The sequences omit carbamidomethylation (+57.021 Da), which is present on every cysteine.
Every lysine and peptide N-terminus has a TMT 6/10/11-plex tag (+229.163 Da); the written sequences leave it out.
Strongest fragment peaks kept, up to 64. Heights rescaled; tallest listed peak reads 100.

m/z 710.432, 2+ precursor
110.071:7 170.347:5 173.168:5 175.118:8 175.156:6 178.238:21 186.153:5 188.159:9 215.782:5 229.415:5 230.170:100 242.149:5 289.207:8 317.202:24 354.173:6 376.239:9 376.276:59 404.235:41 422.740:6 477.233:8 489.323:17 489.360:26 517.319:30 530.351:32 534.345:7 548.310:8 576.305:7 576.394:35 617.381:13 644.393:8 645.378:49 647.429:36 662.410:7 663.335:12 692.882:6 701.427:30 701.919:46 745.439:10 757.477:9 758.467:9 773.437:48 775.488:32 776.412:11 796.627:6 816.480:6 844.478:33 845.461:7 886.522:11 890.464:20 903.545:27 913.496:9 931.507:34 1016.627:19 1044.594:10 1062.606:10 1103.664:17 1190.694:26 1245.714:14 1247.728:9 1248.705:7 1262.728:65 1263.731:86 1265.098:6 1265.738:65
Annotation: intact tag at 230.170 | int(LQ) at 242.149 | a1 at 289.207 | b1 at 317.202 | a2 at 376.239 | y1 at 376.276 | b2 at 404.235 | a3 at 489.323 | y2 at 489.360 | b3 at 517.319 | y3 at 576.394 | a4 at 617.381 | b4 at 645.378 | y4 at 647.429 | parent-H2O++ at 701.427 | parent-NH3++ at 701.919 | a5 at 745.439 | y5-H2O at 757.477 | y5-NH3 at 758.467 | b5 at 773.437 | y5 at 775.488 | a6 at 816.480 | b6 at 844.478 | y6-NH3 at 886.522 | y6 at 903.545 | b7-H2O at 913.496 | b7 at 931.507 | y7 at 1016.627 | b8 at 1044.594 | y8 at 1103.664
Leading candidate: SSLQQASLK (99%)
Mods: only the fixed ones; Monoisotopic mass: 1418.8499 Da; Matched intensity: 61%; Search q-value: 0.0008; Cleavage: one end was not made by the enzyme

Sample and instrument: The sample comes from Felis catus. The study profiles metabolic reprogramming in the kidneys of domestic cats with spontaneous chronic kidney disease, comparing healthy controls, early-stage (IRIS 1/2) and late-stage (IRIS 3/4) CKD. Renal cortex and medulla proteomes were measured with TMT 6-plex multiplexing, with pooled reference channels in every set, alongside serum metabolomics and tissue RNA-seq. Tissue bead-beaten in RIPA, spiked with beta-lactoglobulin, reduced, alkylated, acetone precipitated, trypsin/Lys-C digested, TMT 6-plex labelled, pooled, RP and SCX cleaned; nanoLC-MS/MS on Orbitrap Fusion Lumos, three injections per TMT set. Recorded for this sample: material: kidney cortex. For digestion, trypsin was used. The instrument in this experiment was Orbitrap Fusion Lumos.